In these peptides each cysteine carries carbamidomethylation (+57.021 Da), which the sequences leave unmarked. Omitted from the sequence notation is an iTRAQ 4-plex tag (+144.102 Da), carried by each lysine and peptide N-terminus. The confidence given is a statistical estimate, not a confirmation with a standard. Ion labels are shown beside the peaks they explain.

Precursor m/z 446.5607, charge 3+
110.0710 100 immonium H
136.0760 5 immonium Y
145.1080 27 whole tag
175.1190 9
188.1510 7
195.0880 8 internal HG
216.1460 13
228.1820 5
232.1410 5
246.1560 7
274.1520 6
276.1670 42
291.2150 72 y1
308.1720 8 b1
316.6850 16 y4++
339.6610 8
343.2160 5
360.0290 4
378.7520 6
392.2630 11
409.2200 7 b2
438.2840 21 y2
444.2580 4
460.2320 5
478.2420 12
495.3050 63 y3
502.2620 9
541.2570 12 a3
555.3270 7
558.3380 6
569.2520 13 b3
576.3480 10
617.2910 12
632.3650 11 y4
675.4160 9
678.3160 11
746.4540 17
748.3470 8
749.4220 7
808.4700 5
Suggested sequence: YTCHHGFK (99%)
Molecular formula: C55[13C]6H88N16[15N]2O14S
Theoretical neutral mass: 1336.6590 Da
Precursor error: +0.9 ppm
Explained intensity: 59%
Bond coverage: 7 of 7
Source protein: Zona pellucida sperm-binding protein 3 receptor (Zp3r, Q60736)
Residues: 63-70
Species: Mus musculus
Observed mass: 1336.660 Da

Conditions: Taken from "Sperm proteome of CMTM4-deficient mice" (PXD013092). Sample source (organism): Mus musculus. Sample details: material: sperm; itraq mix: Cmtm4 knockout and wild type. Digestion of the proteins employed trypsin. Spectra were acquired on Q Exactive.